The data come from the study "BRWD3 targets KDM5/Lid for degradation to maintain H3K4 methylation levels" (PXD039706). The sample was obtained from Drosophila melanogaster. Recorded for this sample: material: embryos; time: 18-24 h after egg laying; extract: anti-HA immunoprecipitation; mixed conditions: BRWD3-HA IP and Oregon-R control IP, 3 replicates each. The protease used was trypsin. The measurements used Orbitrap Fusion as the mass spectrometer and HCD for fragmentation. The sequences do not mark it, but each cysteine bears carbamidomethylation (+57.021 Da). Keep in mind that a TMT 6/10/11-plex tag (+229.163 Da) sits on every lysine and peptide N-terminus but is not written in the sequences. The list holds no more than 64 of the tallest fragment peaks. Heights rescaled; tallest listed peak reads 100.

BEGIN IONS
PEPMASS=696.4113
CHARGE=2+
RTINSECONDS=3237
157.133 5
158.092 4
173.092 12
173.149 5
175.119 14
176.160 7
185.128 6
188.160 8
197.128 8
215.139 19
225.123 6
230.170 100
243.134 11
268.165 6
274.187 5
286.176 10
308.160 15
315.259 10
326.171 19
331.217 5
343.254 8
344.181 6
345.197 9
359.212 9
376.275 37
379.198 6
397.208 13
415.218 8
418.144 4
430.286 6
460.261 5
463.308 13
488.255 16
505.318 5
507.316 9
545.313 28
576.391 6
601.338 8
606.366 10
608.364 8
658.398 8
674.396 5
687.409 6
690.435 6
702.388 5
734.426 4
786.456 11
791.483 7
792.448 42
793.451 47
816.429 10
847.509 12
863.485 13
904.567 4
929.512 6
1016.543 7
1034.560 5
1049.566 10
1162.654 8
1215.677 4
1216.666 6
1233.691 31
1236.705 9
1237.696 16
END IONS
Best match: LSDLQTEK (0.95)
Bonds covered: 7 of 7; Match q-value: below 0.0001; From protein: Pericentrin-like protein, isoform F (Plp, Q400N2); Stretches of unproven order: none
Peak assignments: intact tag = 230.170, y1 = 376.275, b3 = 545.313, y5 = 847.509, b5 = 786.456, y7 = 1049.566, y3 = 606.366, a1 = 315.259, b1 = 343.254, b4 = 658.398, b7 = 1016.543, b2 = 430.286, p-H2O^2 = 687.409, y2 = 505.318, y4 = 734.426
Further peaks fit a co-eluting peptide: EELTNLSK, 2+, precursor 696.41. Ions: y2 = 463.308, b2 = 488.255, y3 = 576.391, b3 = 601.338, y4 = 690.435, b4 = 702.388, y5 = 791.483, b5 = 816.429, y6 = 904.567, b6 = 929.512